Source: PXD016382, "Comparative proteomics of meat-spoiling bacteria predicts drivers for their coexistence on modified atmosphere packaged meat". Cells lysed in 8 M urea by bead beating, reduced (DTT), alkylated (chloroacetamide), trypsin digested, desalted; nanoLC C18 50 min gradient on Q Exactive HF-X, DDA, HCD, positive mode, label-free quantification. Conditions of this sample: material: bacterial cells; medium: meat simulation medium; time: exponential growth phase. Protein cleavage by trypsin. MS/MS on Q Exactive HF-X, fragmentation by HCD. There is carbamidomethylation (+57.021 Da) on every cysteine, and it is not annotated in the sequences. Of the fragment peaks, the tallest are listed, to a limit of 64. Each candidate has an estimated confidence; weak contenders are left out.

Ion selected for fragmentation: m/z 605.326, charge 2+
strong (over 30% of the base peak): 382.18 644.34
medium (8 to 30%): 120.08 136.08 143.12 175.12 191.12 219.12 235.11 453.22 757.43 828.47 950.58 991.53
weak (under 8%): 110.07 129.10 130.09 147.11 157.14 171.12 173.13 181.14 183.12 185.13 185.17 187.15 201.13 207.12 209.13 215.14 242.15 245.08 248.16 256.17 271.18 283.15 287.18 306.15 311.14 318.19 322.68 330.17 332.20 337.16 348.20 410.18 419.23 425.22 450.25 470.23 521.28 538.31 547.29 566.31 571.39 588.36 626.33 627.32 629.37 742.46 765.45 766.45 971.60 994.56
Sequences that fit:
- AFYAIPGSLDR (very high)
Modified residues: none
Bonds covered: 6 of 10
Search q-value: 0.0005
Neutral mass: 1208.637 Da
Labelled peaks: 644.34 [y6]; 382.18 [b3]; 136.08 [Imm-Y]; 453.22 [b4]; 175.12 [y1]; 191.12 [a2]; 219.12 [b2]; 120.08 [Imm-F]; 828.47 [y8]; 757.43 [y7]; 991.53 [y9]; 235.11 [int. YA]; 185.13 [int. AI]; 157.14 [int. AI-28]; 322.68 [y6^2]; 425.22 [a4]; 547.29 [y5]; 348.20 [int. YAI]; 207.12 [int. YA-28]; 201.13 [int. SL]; 626.33 [y6-18]; 538.31 [a5]; 311.14 [int. FY]; 283.15 [int. FY-28]; 173.13 [int. SL-28]; 470.23 [int. PGSLD]; 183.12 [int. SL-18]; 566.31 [b5]